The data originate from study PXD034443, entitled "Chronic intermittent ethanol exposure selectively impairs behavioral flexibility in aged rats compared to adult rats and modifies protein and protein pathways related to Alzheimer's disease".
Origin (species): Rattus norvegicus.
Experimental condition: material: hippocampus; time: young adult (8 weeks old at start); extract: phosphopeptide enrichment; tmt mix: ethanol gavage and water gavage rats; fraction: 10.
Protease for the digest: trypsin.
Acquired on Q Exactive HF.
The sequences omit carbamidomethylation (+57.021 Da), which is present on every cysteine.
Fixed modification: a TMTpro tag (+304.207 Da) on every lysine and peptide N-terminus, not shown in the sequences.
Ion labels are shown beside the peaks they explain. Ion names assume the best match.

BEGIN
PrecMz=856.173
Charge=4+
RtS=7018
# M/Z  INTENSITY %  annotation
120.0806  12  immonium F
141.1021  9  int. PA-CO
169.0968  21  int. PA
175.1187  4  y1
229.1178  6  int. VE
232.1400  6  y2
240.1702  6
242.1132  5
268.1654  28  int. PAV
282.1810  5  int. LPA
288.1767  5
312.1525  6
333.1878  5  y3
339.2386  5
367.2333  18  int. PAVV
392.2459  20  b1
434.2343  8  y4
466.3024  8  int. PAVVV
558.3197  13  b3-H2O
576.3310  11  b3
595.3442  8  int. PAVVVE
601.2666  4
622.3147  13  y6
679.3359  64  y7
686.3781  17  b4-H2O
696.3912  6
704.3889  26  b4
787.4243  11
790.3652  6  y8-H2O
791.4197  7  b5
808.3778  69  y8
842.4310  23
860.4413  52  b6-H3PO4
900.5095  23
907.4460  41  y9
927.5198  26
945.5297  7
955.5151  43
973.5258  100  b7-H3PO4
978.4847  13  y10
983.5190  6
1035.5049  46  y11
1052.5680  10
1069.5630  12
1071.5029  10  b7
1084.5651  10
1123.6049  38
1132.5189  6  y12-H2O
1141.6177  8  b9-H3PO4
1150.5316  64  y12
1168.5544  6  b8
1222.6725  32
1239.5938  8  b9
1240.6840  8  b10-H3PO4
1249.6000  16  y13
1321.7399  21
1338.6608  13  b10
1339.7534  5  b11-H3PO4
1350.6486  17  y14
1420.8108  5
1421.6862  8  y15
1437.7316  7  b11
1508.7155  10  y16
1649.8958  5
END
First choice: SPSQSS[Phospho]LPAVVVETFSATVN[Deamidated]GAVEGSTTTGR
Probability: 0.90
Mods: phosphorylation on S6 and deamidation on N20
Intensity explained: 73%
Backbone bonds with an ion: 24 of 30
Order not shown by the fragments: P2-S3, S6-L7, V12-F15, S26-T27